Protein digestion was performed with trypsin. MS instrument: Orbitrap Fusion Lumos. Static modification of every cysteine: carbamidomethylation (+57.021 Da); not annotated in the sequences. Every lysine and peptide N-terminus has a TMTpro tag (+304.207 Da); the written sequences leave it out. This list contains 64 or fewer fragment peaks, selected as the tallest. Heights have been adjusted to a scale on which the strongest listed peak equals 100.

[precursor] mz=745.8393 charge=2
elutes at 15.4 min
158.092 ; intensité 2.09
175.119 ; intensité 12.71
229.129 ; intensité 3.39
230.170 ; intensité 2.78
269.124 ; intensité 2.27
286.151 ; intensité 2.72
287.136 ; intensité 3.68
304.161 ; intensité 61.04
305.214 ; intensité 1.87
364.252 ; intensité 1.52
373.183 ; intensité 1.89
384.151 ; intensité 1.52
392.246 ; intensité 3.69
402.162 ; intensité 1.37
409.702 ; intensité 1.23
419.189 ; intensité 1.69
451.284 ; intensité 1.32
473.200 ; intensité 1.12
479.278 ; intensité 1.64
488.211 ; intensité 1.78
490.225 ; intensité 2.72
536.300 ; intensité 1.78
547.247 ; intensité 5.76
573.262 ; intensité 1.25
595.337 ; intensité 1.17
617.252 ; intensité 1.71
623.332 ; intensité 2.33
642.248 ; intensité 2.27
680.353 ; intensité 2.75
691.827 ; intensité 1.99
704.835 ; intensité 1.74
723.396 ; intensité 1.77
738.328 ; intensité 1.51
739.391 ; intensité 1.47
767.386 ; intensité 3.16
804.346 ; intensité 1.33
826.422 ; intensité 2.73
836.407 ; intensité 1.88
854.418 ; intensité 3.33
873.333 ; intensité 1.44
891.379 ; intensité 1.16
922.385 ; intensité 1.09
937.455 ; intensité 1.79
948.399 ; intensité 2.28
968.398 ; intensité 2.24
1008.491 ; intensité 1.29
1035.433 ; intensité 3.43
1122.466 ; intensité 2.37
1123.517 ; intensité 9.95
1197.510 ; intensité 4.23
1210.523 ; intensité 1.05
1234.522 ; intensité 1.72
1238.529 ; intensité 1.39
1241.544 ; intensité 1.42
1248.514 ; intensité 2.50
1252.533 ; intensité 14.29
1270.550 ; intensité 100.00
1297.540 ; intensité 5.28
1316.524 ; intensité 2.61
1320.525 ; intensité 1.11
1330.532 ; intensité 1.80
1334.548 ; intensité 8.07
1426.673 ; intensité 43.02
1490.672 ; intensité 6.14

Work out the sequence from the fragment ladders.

At charge 2+, a precursor m/z of 745.8393 gives a neutral mass of 1489.664 Da.

y-ion series, C-terminus onward, starting at 19.018 (water plus a proton):
y1 175.119: +156.101 = R
y2 304.161: +129.042 = E
y3 419.189: +115.028 = D
y4 490.225: +71.036 = A
Delta (MH+ - last y): 1000.45 = a gap (residues unknown)

b series, N-terminal end first, starting from the mass of a proton (1.007):
b1 392.246: +391.239 = S with the terminal +304.21
b2 479.278: +87.032 = S
b3 536.300: +57.022 = G
b4 623.332: +87.032 = S
b5 680.353: +57.021 = G
b6 767.386: +87.033 = S
b7 854.418: +87.032 = S

Given the precursor mass, the b ion at 854.418 and the y ion at 490.225 break bonds that are 147.04 apart: M(+15.99)

matched_peptide = SSGSGSSM(+15.99)ADER; calculated_mass = 1489.664 Da.

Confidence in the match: 99%
Peaks accounted for:
- 175.119: y1
- 304.161: y2
- 419.189: y3
- 490.225: y4
- 392.246: b1
- 479.278: b2
- 536.300: b3
- 623.332: b4
- 680.353: b5
- 767.386: b6
- 854.418: b7
- 158.092: y1-NH3
- 286.151: y2-H2O
- 287.136: y2-NH3
- 402.162: y3-NH3
- 473.200: y4-NH3
- 573.262: y5-CH4SO
- 804.346: y8-CH4SO
- 891.379: y9-CH4SO
- 948.399: y10-CH4SO
- 1035.433: y11-CH4SO
- 836.407: b7-H2O
- 937.455: b8-CH4SO
- 1008.491: b9-CH4SO
- 1123.517: b10-CH4SO
- 364.252: a1
- 451.284: a2
- 595.337: a4
- 739.391: a6
- 826.422: a7
- 1490.672: prec
- 305.214: whole tag